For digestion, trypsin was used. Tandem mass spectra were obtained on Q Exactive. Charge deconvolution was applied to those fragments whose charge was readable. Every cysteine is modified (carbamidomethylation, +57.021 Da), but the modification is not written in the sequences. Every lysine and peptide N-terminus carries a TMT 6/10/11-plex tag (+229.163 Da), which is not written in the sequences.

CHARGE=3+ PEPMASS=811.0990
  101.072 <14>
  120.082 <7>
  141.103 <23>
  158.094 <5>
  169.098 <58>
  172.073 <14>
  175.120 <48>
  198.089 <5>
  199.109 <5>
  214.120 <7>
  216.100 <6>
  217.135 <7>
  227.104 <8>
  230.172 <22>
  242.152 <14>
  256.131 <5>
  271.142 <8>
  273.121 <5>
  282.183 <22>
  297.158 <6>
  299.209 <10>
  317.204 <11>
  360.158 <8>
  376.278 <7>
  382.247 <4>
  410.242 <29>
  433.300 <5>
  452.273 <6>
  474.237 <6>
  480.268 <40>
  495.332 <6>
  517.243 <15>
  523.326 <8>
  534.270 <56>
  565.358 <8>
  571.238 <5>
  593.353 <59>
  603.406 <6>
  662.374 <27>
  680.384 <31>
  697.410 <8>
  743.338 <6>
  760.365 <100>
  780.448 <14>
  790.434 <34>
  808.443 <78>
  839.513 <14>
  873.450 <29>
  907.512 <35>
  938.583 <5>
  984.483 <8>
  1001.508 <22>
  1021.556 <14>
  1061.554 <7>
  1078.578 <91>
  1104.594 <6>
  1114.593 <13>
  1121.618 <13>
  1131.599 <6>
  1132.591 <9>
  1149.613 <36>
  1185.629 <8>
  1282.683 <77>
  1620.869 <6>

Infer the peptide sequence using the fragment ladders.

Charge 3+ and m/z 811.0990 put the neutral mass of the precursor at 2430.275 Da.

From a start of water plus a proton (19.018), the y ions read from the C-terminal end:
y1 175.120: +156.102 = R
y(n) 534.270: +359.150 = an unresolved gap
y(n) 760.365: +226.095 = maybe E + P; order not shown
y(n) 873.450: +113.085 = L/I
y(n) 1001.508: +128.058 = Q
y(n) 1114.593: +113.085 = L/I
y(n) 1185.629: +71.036 = A
y(n) 1282.683: +97.054 = P
Final y -> MH+: 1148.60 = an unresolved gap

Here is the b series, read from the N-terminus and starting from a proton (1.007):
b1 317.204: +316.197 = S with the terminal +229.16
b2 480.268: +163.064 = Y
b3 593.353: +113.085 = L/I
b4 680.384: +87.031 = S
b5 808.443: +128.059 = Q
b6 907.512: +99.069 = V
b7 1021.556: +114.044 = N
b8 1078.578: +57.022 = G
b9 1149.613: +71.035 = A

Putting the steps together: SYLSQVNGAPALQL<226.095><359.150>R. This is not a full sequence. Each L may be isoleucine.

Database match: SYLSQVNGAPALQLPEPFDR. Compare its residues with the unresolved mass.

- PE: calculated 226.095, observed 226.095
- PFD: calculated 359.148, observed 359.150
Total: 2430.275 Da calculated, 2430.275 Da from the precursor.

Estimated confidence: 99%
Peak identities: 175.120 (y1); 534.270 (y4); 760.365 (y6); 873.450 (y7); 1001.508 (y8); 1114.593 (y9); 1185.629 (y10); 1282.683 (y11); 317.204 (b1); 480.268 (b2); 593.353 (b3); 680.384 (b4); 808.443 (b5); 907.512 (b6); 1021.556 (b7); 1078.578 (b8); 1149.613 (b9); 158.094 (y1-17); 273.121 (y2-17); 517.243 (y4-17); 743.338 (y6-17); 984.483 (y8-17); 662.374 (b4-18); 790.434 (b5-18); 1061.554 (b8-17); 1131.599 (b9-18); 1132.591 (b9-17); 452.273 (a2); 565.358 (a3); 780.448 (a5); 1121.618 (a9); 141.103 (internal AP-28); 169.098 (internal AP); 172.073 (internal NG); 198.089 (internal SQ-18); 199.109 (internal PE-28); 214.120 (internal VN); 216.100 (internal SQ); 227.104 (internal PE); 242.152 (internal LQ); 271.142 (internal VNG); 282.183 (internal PAL); 297.158 (internal GAPA); 360.158 (internal PFD); 410.242 (internal PALQ); 523.326 (internal PALQL); 101.072 (Imm-Q); 120.082 (Imm-F); 230.172 (intact tag)